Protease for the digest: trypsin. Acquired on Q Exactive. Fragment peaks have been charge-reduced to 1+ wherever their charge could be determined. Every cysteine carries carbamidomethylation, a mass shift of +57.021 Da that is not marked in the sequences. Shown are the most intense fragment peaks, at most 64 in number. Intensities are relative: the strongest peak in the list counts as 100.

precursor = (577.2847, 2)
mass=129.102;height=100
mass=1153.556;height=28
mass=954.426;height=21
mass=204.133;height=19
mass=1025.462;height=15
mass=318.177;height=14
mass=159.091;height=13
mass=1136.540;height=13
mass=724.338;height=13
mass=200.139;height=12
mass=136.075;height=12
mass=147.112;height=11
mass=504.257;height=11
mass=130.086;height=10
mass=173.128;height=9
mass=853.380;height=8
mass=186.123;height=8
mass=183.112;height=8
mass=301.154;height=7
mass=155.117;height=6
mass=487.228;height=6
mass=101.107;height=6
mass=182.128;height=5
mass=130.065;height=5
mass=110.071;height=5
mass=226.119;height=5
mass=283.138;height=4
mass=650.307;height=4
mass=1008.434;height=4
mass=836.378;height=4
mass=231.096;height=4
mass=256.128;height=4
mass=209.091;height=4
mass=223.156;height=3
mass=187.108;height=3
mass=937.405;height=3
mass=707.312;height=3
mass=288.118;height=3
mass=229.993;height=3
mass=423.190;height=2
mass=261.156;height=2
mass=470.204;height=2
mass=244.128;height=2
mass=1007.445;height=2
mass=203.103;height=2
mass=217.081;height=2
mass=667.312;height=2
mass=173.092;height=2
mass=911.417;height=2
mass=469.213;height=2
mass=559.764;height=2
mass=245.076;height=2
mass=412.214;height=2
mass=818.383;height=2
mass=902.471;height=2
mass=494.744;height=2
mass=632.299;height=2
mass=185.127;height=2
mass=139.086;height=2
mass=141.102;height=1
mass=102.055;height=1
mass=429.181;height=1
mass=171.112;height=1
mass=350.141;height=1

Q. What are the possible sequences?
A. KATEGYWNGK
P(correct): 0.99
Other contenders: none in contention

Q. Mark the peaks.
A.
* 147.112 = y1 +K
* 204.133 = y2 +G
* 318.177 = y3 +N
* 504.257 = y4 +W
* 667.312 = y5 +Y
* 724.338 = y6 +G
* 853.380 = y7 +E
* 954.426 = y8 +T
* 1025.462 = y9 +A
* 200.139 = b2 +KA
* 244.128 = b5²⁺ +TEG
* 650.307 = b6 +Y
* 1007.445 = b9 +WNG
* 129.102 = y1-H2O
* 130.086 = y1-NH3
* 186.123 = y2-H2O
* 187.108 = y2-NH3
* 487.228 = y4-NH3
* 707.312 = y6-NH3
* 937.405 = y8-NH3
* 1008.434 = y9-NH3
* 182.128 = b2-H2O
* 183.112 = b2-NH3
* 412.214 = b4-H2O
* 632.299 = b6-H2O
* 818.383 = b7-H2O
* 101.107 = a1
* 1153.556 = parent
* 173.092 = int AT
* 203.103 = int TE-CO
* 231.096 = int TE
* 288.118 = int TEG
* 102.055 = imm(E)
* 136.075 = imm(Y)
* 159.091 = imm(W)

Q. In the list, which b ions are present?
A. b2, b5, b6 and b9.

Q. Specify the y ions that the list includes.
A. y1, y2, y3, y4, y5, y6, y7, y8 and y9.

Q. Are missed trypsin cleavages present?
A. The enzyme failed to cut after K1, giving a count of 1.